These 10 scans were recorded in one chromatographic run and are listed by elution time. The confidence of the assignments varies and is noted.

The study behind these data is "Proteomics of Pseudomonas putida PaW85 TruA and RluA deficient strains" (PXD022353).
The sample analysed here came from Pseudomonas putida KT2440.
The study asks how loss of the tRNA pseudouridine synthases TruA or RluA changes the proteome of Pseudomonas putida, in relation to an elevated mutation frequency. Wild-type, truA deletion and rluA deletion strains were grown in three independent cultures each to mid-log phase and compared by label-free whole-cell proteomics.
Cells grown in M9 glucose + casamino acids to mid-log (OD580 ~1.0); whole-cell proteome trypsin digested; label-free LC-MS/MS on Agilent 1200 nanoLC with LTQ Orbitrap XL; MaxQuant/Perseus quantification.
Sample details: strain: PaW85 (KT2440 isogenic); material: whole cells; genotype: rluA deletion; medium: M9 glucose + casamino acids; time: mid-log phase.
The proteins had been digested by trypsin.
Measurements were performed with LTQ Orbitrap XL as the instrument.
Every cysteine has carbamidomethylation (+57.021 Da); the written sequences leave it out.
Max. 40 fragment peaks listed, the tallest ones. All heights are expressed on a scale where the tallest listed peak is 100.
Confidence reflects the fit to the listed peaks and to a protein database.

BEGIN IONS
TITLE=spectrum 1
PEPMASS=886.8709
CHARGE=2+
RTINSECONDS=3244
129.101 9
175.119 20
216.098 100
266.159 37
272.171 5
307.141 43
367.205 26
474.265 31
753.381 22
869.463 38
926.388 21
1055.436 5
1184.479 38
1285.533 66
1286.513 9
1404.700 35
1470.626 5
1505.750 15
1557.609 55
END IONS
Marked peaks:
y2	307.141
y7	926.388
y8	1055.436
y9	1184.479
y10	1285.533
y12	1470.626
y13	1557.609
b2	216.098
y1-H2O	129.101
Top candidate: SQSGQTEQ(+0.98)EQNTFCK (fairly confident, 85%); SQSGQTEQEQN(+0.98)TFCK (doubtful, 10%); SQSGQTEQEQ(+0.98)NTFCK (doubtful, 5%)
The doubt is over which residue is modified.
Bond coverage: 7 of 14 | Protein match: SH3b domain-containing protein (PP_1245, Q88NG4) | Residues: 273-287 | Protein's organism: Pseudomonas putida

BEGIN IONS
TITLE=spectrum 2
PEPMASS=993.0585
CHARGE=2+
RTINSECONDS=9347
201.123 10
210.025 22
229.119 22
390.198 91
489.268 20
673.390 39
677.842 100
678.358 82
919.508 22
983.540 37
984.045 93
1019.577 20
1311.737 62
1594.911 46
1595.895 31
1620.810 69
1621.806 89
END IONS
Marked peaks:
y3	390.198
y4	489.268
y6	673.390
b12	1311.737
b15	1594.911
b17^2	919.508
precursor-H2O^2	983.540
precursor-NH3^2	984.045
int(SI)	201.123
int(ID)	229.119
Top candidate: ASIEIDRKVLADLAVNEK via the M+1 peak (tentative, 60%)

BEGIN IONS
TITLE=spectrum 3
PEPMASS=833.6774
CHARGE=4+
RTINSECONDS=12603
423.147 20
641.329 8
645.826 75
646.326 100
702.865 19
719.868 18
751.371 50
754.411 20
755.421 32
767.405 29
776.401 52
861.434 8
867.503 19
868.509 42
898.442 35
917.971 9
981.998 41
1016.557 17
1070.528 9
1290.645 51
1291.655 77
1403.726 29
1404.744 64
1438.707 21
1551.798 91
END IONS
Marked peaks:
y7	751.371
y8	898.442
y10	1070.528
b15^2	861.434
b16^2	917.971
b17^2	981.998
Top candidate: NSEEQLASLHRDDILIQPSLTAFGVTDFGR via the M+2 peak (tentative, 60%)

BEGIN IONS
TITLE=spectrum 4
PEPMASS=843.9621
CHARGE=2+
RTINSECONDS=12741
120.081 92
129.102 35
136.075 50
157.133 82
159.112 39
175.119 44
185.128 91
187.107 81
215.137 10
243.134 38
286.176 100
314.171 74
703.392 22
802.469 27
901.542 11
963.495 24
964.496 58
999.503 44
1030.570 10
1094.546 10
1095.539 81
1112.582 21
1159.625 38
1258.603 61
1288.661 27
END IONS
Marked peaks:
y6	703.392
y7	802.469
y8	901.542
y9	1030.570
y10	1159.625
y11	1288.661
b2	187.107
b3	286.176
y1-H2O	129.102
a2	159.112
int(VVD)	314.171
Top candidate: SVVLEEQ(+0.98)VVDTVLQK (confident, 98%)
Bond coverage: 8 of 14 | Protein match: Trigger factor (tig, Q88KJ1) | Residues: 399-413 | Protein's organism: Pseudomonas putida

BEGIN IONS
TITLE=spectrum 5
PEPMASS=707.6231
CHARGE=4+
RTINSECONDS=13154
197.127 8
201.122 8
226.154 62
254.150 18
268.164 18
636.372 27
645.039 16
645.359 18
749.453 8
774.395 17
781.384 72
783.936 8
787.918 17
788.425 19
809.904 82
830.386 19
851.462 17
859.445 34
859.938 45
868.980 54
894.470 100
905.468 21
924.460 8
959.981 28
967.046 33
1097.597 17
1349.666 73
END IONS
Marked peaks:
y5	636.372
y6	749.453
y11	1349.666
y13^2	787.918
y24^3	905.468
b15^2	788.425
b24^3	894.470
a2	201.122
Top candidate: LN(+0.98)GYLHAVAALEPKPDSDWLQLTFK (leaning, 70%); LNGYLHAVAALEPKPDSDWLQLTFK via the M+1 peak (doubtful, 5%)
Either deamidation, or the instrument picked a heavier isotope.

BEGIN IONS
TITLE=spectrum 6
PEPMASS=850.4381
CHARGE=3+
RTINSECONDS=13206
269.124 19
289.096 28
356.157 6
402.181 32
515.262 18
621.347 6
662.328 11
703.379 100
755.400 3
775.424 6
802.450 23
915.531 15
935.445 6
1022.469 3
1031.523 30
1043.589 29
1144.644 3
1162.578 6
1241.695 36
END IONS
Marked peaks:
y6	703.379
y7	802.450
y8	915.531
y10	1043.589
y11	1144.644
y12	1241.695
y12^2	621.347
b2	289.096
b3	402.181
b4	515.262
b5	662.328
b6	775.424
b7	935.445
b8	1022.469
int(GNP)	269.124
Top candidate: CQILFLCSP(+15.99)GNPTGALVPMNTLK via the M+2 peak (leaning, 80%)

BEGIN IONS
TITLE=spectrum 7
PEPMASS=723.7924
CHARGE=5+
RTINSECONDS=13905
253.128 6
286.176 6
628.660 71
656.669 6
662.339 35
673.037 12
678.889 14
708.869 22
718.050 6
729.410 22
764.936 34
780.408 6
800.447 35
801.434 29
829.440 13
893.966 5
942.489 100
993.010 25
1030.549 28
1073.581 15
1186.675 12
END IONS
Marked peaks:
y10	1073.581
y11	1186.675
y13^2	678.889
y14^2	729.410
y15^2	764.936
y16^2	800.447
y18-NH3^2	942.489
Top candidate: AVAGNPPGVAQIKGPDIQDWAATGLLDADVLKDVAK via the M+1 peak (doubtful, 30%); AVAGNPPGVAQIKGPDIQDWAATGLLDGDVLKEVAK via the M+1 peak (doubtful, 30%)
More than one sequence is compatible with the scan.

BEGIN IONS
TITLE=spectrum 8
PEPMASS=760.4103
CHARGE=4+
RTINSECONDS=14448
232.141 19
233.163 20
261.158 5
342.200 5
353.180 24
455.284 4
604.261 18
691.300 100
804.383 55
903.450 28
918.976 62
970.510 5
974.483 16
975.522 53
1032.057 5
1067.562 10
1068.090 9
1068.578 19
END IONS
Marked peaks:
y2	232.141
y5	604.261
y6	691.300
y7	804.383
y8	903.450
y9	974.483
b3	342.200
b4	455.284
b16^2	918.976
b17^2	975.522
b18^2	1032.057
b19^2	1067.562
Top candidate: VLELVWQSHKPLGAYDILAVLSEQDGR via the M+2 peak (fairly confident, 90%)
Bond coverage: 10 of 26 | Protein match: Ferric uptake regulation protein (fur, Q88RL0) | Residues: 42-68 | Protein's organism: Pseudomonas putida

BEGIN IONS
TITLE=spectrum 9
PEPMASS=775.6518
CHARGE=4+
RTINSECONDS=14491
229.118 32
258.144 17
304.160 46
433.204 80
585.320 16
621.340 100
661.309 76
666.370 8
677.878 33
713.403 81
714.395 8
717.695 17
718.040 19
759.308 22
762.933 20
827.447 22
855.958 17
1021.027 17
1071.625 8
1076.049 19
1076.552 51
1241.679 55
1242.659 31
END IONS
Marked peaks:
y6	666.370
y11	1241.679
y11^2	621.340
y12^2	677.878
y13^2	713.403
y14^2	762.933
y16^2	855.958
y20^2	1021.027
b3	258.144
b6	585.320
b8	827.447
int(VE)	229.118
Top candidate: SGLVEVLEVMGSGEGEVALPVELHSPLGHR via the M+2 peak (fairly confident, 90%)
Bond coverage: 10 of 29 | Protein match: YD repeat-containing protein (PP_1887, Q88LP2) | Residues: 132-161 | Protein's organism: Pseudomonas putida

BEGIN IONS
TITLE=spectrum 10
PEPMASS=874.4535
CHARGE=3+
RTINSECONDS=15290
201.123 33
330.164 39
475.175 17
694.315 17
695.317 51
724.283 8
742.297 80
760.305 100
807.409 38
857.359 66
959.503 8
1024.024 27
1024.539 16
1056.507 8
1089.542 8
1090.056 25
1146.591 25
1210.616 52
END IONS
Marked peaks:
y16^2	959.503
y17^2	1024.024
y18^2	1089.542
y20^2	1210.616
y20^3	807.409
b2	201.123
b3	330.164
Top candidate: TVELMEEVAKRVEQQGIEAWFK via the M+1 peak (tentative, 60%)